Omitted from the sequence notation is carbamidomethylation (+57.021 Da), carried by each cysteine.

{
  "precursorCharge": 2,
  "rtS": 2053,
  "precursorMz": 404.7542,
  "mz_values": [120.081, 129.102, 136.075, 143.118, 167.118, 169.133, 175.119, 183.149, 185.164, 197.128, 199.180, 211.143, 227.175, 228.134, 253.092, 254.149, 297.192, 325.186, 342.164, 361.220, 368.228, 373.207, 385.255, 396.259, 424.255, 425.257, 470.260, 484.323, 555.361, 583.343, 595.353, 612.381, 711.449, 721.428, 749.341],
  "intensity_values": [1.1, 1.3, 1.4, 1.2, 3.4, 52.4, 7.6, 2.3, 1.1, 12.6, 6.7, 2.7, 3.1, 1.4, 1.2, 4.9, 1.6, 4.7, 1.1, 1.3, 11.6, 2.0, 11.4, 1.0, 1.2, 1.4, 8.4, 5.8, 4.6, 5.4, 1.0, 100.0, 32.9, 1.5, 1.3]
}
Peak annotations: y1 +R = 175.119, y3 +PI = 385.255, y4 +V = 484.323, y5 +A = 555.361, y6 +G = 612.381, y7 +V = 711.449, b2 +PV = 197.128, b3 +G = 254.149, b4 +A = 325.186, b5 +V = 424.255, y3-NH3 = 368.228, y6-NH3 = 595.353, a2 = 169.133, a4 = 297.192, a5 = 396.259, int(PI-CO) = 183.149, int(PI) = 211.143, int(VGA) = 228.134
Candidate sequences:
1) PVGAVPIR (99%)
Modified residues: none
Chemical formula: C37H65N11O9
Mass error: -3.5 ppm
Matched intensity: 86%
Order not shown by the fragments: P6-I7

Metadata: Sample origin: Homo sapiens. For these spectra the fragmentation method was HCD.